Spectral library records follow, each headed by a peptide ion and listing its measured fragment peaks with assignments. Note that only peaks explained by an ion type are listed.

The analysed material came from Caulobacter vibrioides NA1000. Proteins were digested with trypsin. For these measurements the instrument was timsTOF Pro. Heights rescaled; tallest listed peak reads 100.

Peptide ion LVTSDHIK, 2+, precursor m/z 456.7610
397.26   7 (y3)
441.17   39 (int(TSDH))
581.30   4 (y5-H2O)
599.31   18 (y5)
625.33   5 (a6)
653.32   3 (b6)
682.35   3 (y6-H2O)
700.36   100 (y6)
782.41   3 (y7-NH3)
799.43   9 (y7)
Confidence: 0.99

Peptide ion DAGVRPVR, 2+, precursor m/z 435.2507
244.09   3 (b3)
313.20   1 (int(GVR))
353.23   2 (y3-H2O)
354.21   4 (y3-NH3)
371.24   17 (y3)
384.24   4 (int(AGVR))
471.26   1 (a5)
499.26   5 (b5)
510.31   24 (y4-NH3)
596.31   1 (b6)
609.38   7 (y5-NH3)
666.40   43 (y6-NH3)
683.43   5 (y6)
695.38   5 (b7)
737.44   3 (y7-NH3)
754.47   37 (y7)
869.49   100 (precursor)
Confidence: 0.99